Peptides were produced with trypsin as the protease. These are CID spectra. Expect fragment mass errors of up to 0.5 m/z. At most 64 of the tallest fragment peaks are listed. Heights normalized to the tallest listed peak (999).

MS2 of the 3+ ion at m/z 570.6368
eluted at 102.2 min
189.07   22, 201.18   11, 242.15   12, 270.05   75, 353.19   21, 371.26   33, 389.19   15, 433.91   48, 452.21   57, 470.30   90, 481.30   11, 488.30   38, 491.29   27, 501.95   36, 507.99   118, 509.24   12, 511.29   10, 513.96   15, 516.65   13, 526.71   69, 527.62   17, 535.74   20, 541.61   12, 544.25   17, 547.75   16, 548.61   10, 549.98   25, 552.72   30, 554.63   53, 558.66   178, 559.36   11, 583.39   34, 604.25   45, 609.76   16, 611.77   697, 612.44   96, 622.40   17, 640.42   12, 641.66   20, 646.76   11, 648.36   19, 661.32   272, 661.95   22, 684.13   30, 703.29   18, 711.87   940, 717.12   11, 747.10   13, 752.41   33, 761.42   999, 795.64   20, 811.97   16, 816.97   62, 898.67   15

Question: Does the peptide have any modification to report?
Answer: Yes, the following: a heavy SILAC label on K16.

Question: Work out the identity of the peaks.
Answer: 189.07 b2 | 270.05 b3-18 | 371.26 b4-18 | 433.91 y7(2+) | 470.30 b5-18 | 488.30 b5 | 491.29 y8(2+) | 507.99 y14(3+) | 526.71 y9(2+) | 583.39 y10(2+) | 611.77 y11(2+) | 661.32 y12(2+) | 711.87 y13(2+) | 752.41 y14-18(2+) | 761.42 y14(2+)

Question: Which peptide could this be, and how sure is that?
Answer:
* STVTVGLADAFHELNK(+8): 0.99

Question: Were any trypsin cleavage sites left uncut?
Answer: None.

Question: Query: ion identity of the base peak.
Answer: m/z: 761.42 | Ion: y14(2+) | Description: the last 14 residues (VTVGLADAFHELNK), charge 2+